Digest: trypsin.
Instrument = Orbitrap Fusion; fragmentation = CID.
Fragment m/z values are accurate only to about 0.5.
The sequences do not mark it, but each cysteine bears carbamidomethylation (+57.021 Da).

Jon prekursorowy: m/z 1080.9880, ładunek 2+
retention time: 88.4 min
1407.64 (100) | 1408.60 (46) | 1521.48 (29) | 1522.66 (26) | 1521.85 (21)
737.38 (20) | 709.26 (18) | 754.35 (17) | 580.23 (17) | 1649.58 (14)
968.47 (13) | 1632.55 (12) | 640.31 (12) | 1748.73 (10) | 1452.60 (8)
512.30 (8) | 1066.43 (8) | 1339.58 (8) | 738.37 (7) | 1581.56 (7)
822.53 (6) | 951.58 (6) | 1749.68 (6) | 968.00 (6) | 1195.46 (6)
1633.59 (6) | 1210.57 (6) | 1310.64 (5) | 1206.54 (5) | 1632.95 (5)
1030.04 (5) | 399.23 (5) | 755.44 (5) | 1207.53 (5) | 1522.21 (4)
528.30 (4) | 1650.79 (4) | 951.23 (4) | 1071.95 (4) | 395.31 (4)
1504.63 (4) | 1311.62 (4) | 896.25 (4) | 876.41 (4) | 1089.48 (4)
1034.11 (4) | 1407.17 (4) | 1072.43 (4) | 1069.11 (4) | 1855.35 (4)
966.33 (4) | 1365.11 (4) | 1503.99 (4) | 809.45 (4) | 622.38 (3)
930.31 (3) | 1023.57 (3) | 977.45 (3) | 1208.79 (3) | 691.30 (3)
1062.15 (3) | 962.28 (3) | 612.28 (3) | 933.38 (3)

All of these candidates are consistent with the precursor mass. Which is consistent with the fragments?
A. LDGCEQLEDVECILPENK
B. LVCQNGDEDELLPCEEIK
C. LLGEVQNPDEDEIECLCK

C fits best.

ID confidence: 99%
Fragment ions: 395.31 b4-H2O | 512.30 b5 | 580.23 y4 | 612.28 a6 | 622.38 b6-H2O | 640.31 b6 | 691.30 y5-H2O | 709.26 y5 | 737.38 b7-NH3 | 738.37 b7-NH3 M+1 | 754.35 b7 | 755.44 b7 M+1 | 933.38 y7-H2O | 966.33 b9 | 968.00 y16 2+ | 1066.43 y8 | 1071.95 parent-H2O 2+ | 1195.46 y9 | 1210.57 b11 | 1310.64 y10 | 1339.58 b12 | 1407.64 y11 | 1408.60 y11 M+1 | 1452.60 b13 | 1504.63 y12-NH3 | 1521.48 y12 | 1581.56 b14 | 1632.55 y13-NH3 | 1649.58 y13 | 1748.73 y14 | 1749.68 y14 M+1